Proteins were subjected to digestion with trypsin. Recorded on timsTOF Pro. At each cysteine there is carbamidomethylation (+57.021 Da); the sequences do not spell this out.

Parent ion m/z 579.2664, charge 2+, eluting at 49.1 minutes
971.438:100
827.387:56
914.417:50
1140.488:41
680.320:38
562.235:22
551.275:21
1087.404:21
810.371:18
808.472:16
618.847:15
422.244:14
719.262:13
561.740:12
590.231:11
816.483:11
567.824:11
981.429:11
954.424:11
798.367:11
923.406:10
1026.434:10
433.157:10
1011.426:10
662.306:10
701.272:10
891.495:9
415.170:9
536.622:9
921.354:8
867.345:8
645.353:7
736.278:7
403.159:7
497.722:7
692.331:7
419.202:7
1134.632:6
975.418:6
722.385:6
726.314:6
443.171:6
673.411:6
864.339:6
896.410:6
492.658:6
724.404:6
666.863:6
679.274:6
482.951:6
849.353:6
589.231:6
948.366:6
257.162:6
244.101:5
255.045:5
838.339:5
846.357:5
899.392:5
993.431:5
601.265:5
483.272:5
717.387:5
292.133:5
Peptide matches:
1. WGSFEEFQK (confidence 99%)
Modifications: none; Chemical formula: C55H72N12O16; Precursor mass error: -0.6 ppm; Matched intensity: 36%; Order not shown by the fragments: E6-K9
Peak annotations: y4 551.275, b5-H2O 589.231, y5-H2O 662.306, y5 680.320, y6 827.387, y7-H2O 896.410, y7 914.417, y8 971.438